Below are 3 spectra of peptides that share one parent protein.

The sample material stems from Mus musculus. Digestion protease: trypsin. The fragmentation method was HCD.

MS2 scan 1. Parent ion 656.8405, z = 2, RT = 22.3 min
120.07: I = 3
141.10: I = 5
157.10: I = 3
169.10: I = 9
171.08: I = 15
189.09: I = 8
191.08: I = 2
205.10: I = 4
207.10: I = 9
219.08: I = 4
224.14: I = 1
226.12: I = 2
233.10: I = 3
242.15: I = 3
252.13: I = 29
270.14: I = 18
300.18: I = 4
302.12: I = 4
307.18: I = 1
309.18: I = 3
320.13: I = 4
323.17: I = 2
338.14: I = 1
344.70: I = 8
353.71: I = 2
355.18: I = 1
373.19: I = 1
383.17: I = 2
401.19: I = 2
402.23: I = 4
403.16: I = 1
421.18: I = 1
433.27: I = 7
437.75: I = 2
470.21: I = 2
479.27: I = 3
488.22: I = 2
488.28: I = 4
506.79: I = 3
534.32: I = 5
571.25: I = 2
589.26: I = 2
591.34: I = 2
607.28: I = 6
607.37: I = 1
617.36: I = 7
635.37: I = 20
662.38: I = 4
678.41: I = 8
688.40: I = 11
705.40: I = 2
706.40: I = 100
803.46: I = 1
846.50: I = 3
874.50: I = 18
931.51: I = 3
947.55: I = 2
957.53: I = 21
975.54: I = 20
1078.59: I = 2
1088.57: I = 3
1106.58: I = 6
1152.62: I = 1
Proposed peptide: [+304.2071]-QTTAPATMST
Confidence: very high, 99%
Annotated peaks:
120.07,y1
141.10,int AP-CO
169.10,int AP
189.09,y2-H2O
191.08,int MS-CO
205.10,int TM-CO
207.10,y2
219.08,int MS
233.10,int TM
252.13,int TAP-H2O
270.14,int TAP
320.13,y3-H2O
338.14,y3
401.19,int PATM
421.18,y4-H2O
433.27,b1
488.22,int PATMS
534.32,b2
589.26,y6-H2O
607.28,y6
607.37,a3
617.36,b3-H2O
635.37,b3
678.41,a4
688.40,b4-H2O
706.40,b4
803.46,b5
846.50,a6
874.50,b6
947.55,a7
957.53,b7-H2O
975.54,b7
1078.59,a8
1088.57,b8-H2O
1106.58,b8

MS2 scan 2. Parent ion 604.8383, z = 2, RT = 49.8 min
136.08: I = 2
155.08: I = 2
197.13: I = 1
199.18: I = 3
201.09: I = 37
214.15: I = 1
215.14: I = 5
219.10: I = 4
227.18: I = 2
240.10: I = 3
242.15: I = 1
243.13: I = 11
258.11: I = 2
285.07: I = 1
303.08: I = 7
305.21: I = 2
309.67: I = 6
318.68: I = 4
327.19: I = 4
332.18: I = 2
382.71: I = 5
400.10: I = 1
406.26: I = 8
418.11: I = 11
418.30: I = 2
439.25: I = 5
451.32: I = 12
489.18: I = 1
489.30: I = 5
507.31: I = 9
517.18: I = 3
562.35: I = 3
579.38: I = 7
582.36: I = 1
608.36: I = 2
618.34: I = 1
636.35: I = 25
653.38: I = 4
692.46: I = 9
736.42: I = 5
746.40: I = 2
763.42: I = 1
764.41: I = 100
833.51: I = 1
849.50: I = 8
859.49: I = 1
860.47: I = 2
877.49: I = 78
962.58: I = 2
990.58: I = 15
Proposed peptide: [+304.2071]-TTEQLIEA
Confidence: very high, 99%
Annotated peaks:
199.18,int LI-CO
201.09,y2-H2O
214.15,int QL-CO
215.14,int IE-CO
219.10,y2
227.18,int LI
240.10,int EQ-H2O
242.15,int QL
243.13,int IE
258.11,int EQ
305.21,whole tag
332.18,y3
406.26,b1
489.30,b2-H2O
507.31,b2
608.36,a3
618.34,b3-H2O
636.35,b3
736.42,a4
746.40,b4-H2O
764.41,b4
849.50,a5
859.49,b5-H2O
860.47,b5-NH3
877.49,b5
962.58,a6
990.58,b6

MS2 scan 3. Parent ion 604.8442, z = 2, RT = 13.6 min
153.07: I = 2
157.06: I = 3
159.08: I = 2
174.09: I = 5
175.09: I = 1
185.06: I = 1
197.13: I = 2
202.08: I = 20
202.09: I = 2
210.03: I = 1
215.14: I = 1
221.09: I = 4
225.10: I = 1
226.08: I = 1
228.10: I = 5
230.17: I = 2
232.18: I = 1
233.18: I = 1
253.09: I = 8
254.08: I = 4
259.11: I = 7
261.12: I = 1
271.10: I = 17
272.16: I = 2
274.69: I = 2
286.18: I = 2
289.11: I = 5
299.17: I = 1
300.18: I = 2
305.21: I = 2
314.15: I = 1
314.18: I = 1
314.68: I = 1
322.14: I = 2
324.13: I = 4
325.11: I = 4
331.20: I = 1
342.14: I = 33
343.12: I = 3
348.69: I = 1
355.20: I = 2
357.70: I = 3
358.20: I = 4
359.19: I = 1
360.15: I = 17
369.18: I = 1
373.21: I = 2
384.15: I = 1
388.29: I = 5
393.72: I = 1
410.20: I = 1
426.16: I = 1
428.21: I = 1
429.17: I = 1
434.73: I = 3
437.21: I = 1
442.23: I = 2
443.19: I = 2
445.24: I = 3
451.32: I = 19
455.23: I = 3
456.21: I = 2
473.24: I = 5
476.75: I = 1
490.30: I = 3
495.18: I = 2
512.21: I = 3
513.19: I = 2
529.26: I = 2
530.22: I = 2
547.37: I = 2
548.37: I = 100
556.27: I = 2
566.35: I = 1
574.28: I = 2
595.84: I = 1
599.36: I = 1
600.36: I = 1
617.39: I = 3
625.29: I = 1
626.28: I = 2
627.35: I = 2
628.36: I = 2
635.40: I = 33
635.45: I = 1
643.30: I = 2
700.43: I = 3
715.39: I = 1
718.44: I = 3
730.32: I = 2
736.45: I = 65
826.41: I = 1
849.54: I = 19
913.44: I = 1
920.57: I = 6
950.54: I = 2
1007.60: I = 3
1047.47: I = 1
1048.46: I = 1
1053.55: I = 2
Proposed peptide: NSSAITSPK[+304.2071]
Confidence: very high, 99%
Annotated peaks:
159.08,int SA
174.09,a2
185.06,b2-NH3
197.13,int IT-H2O
202.08,b2
215.14,int IT
261.12,a3
271.10,b3-H2O
272.16,int SAI
286.18,int AIT
289.11,b3
305.21,whole tag
342.14,b4-H2O
343.12,b4-NH3
359.19,int SSAI
360.15,b4
373.21,int SAIT
445.24,a5
451.32,y1
455.23,b5-H2O
456.21,b5-NH3
473.24,b5
548.37,y2
556.27,b6-H2O
574.28,b6
595.84,precursor-H2O++
617.39,y3-H2O
635.40,y3
643.30,b7-H2O
718.44,y4-H2O
736.45,y4
849.54,y5
920.57,y6
1007.60,y7

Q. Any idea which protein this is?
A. Calcium/calmodulin-dependent protein kinase type II subunit beta (Camk2b, P28652).

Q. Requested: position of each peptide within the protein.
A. QTTAPATMST (319-328), NSSAITSPK (361-369), TTEQLIEA (417-424).

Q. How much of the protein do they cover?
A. Together they cover 27 out of 542 residues (5%).